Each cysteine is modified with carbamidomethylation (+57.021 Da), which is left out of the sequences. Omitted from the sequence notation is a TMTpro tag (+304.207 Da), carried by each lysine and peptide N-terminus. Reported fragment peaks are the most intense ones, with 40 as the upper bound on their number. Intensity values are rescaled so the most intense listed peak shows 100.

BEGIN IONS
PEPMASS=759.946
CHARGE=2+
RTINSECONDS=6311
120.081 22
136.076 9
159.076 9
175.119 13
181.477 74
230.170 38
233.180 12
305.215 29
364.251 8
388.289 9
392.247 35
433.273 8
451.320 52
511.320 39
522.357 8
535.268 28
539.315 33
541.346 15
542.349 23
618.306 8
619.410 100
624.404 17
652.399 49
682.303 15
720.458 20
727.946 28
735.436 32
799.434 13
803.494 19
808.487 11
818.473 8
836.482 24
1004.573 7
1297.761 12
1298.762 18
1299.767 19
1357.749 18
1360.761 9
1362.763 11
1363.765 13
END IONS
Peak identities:
y(1) +K: 451.320
y(2) +A: 522.357
y(3) +P: 619.410
y(4) +T: 720.458
b(1) +S: 392.247
b(2) +F: 539.315
b(3) +L: 652.399
b(4) +M[+15.9949]: 799.434
y(5)-CH4SO: 803.494
b(4)-CH4SO: 735.436
b(5)-CH4SO: 836.482
b(7)-CH4SO: 1004.573
a(1): 364.251
a(2): 511.320
a(3): 624.404
prec-CH4SO(2+): 727.946
imm. F: 120.081
whole tag: 305.215
Leading candidate: SFLM[+15.9949]TPAK
Est. probability: 99%
Intensity explained: 59%; Bond coverage: 7 of 7; Organism: Mus musculus; Observed mass: 1517.877 Da; Residues whose order the peaks leave open: none

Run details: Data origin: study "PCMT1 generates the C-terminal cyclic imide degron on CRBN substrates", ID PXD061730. The study covers Homo sapiens and Mus musculus. Sample details: run type: fraction series; material: hippocampus; tmt channels: wild type and Crbn knockout mice (4 each); fraction: 10. Peptides were produced with trypsin as the protease. Fragmentation was carried out by HCD, with Orbitrap Eclipse as the instrument.